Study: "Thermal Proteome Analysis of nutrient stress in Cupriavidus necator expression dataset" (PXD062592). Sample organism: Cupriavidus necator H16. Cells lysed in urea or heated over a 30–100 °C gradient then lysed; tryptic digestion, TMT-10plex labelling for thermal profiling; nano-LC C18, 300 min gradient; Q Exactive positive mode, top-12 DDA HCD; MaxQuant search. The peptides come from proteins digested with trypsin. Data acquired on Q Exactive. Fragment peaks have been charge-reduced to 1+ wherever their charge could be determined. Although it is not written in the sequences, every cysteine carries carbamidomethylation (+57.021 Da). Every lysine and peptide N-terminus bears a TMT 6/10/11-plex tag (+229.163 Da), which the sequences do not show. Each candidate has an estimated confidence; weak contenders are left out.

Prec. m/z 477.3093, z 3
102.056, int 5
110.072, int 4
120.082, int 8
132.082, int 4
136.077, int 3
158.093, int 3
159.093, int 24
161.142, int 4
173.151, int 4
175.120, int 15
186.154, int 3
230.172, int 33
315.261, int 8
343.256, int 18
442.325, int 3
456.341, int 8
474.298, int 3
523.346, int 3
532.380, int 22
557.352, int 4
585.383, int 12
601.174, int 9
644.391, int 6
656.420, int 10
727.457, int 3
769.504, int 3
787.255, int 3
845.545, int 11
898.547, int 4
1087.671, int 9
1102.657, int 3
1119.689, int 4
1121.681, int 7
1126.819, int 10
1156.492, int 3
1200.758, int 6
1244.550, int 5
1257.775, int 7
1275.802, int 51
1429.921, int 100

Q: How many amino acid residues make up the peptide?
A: Number of residues: 8.

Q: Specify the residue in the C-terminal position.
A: Arginine, i.e. R.

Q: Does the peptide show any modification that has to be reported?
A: Nope.

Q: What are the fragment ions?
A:
  1429.92 precursor
  230.17 intact tag
  532.38 y2
  343.26 b1
  175.12 y1
  585.38 b3
  845.55 y5
  656.42 b4
  1087.67 y7
  315.26 a1
  456.34 b2
  644.39 y3-NH3
  102.06 imm(E)
  898.55 b6
  769.50 b5
  158.09 y1-NH3

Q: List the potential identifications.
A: {"IIEALEKR": "99%"}

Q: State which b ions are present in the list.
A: b1, b2, b3, b4, b5 and b6.

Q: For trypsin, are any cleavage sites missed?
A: Yes, 1; the enzyme did not cut after K7.

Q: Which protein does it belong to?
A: GntR family transcriptional regulator (H16_B1718, Q0K0H1), residues 204 to 211.